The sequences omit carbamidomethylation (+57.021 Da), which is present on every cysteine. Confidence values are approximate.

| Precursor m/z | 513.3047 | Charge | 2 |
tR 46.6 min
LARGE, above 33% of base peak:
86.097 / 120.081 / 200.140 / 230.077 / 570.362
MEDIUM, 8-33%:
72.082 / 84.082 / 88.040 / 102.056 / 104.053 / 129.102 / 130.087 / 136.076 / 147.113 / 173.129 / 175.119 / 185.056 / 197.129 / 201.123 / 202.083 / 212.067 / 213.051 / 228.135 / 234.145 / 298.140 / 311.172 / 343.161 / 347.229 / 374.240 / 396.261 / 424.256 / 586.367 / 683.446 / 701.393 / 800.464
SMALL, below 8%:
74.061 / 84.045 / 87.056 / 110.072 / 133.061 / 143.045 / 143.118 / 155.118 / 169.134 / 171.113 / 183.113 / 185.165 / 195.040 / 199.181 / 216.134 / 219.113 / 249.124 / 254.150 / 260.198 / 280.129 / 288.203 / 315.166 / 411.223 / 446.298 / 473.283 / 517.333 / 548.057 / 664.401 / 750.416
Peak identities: 147.113 [y1 +K], 260.198 [y2 +I], 374.240 [y3 +N], 570.362 [y5 +PV], 683.446 [y6 +L], 230.077 [b2 +DN], 343.161 [b3 +L], 129.102 [y1-H2O], 130.087 [y1-NH3], 212.067 [b2-H2O], 213.051 [b2-NH3], 88.040 [a1], 202.083 [a2], 315.166 [a3], 169.134 [internal-PV-CO], 197.129 [internal-PV], 200.140 [internal-NL-CO], 228.135 [internal-NL], 311.172 [internal-PVN], 424.256 [internal-LPVN], 72.082 [imm. V], 84.082 [imm. K-NH3], 86.097 [imm. L/I], 87.056 [imm. N]
First choice: DNLLPVNIK (0.99)
PTMs: none | Calculated mass: 1024.5917 Da | Mass error: +3.1 ppm | Explained intensity: 61% | Neutral mass: 1024.595 Da | Order not fixed by the main ion series: D1-N2, P5-V6

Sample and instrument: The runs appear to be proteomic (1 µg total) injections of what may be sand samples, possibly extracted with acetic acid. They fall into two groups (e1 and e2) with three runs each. Digestion was done with trypsin. The fragmentation method was HCD.